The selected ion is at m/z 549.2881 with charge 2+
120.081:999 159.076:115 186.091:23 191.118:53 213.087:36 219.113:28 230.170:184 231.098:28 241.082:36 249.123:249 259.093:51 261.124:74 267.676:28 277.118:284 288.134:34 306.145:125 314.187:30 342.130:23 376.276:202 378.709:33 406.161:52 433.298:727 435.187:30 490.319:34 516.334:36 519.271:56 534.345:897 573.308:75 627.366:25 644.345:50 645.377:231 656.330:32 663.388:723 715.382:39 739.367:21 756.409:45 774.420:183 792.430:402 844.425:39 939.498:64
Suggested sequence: SAFEETGK(tmt)
Reliability: 99%
Modified residues: a TMT 6/10/11-plex tag on K8
Chemical formula: C45[13C]4H77N10[15N]O17
Mass error: +1.2 ppm
Cleavages seen: 6 of 7
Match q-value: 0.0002
Residues whose order the peaks leave open: S1-A2
Annotated peaks:
imm(F): 120.081
b2: 159.076
int. AF-CO: 191.118
int. ET-H2O: 213.087
int. AF: 219.113
tag ion: 230.170
int. ET: 231.098
int. EE-H2O: 241.082
int. FE-CO: 249.123
int. EE: 259.093
int. FE: 277.118
b3-H2O: 288.134
b3: 306.145
y1: 376.276
int. FEE: 406.161
y2: 433.298
b4: 435.187
y3-H2O: 516.334
y3: 534.345
y4-H2O: 645.377
y4: 663.388
y5-H2O: 774.420
y5: 792.430
y6: 939.498

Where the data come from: Sampled organism(s): Mus musculus. Sample details: run type: fraction series; material: liver; genotype: Hlcs floxed; time: 24 h fasted; tmt mix: eGFP-injected control and iCre-injected Hlcs liver knockout; fraction: 1. enzyme=trypsin. Precursors were fragmented using HCD; instrument: Orbitrap Fusion Lumos.